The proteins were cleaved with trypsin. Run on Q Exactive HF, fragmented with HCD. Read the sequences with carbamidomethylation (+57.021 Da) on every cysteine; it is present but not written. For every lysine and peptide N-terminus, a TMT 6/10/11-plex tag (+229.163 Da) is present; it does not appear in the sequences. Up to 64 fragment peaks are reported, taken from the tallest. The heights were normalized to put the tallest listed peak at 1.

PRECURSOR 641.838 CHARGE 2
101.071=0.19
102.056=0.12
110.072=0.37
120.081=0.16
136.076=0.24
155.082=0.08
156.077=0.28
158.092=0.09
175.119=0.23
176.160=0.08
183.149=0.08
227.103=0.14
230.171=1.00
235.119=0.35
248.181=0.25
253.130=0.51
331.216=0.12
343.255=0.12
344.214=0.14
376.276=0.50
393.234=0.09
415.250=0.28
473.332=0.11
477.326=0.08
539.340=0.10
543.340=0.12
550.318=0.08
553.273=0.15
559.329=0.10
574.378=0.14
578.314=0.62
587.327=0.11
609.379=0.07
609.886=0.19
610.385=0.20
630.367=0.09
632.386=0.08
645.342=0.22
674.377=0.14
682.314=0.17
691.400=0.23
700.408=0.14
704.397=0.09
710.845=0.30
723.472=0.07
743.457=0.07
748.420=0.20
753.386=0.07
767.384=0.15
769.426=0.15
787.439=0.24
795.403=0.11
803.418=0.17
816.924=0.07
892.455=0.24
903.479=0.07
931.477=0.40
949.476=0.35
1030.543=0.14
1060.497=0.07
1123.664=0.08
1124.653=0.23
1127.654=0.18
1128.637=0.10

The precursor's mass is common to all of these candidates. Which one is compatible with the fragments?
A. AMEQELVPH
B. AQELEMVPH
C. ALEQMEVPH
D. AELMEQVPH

Answer: D

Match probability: 99%
Labelled peaks: 101.07 Imm-Q; 102.06 Imm-E; 110.07 Imm-H; 156.08 y(1); 230.17 intact tag; 235.12 y(2)-H2O; 253.13 y(2); 543.34 b(3); 674.38 b(4); 803.42 b(5); 903.48 a(6); 931.48 b(6); 1030.54 b(7)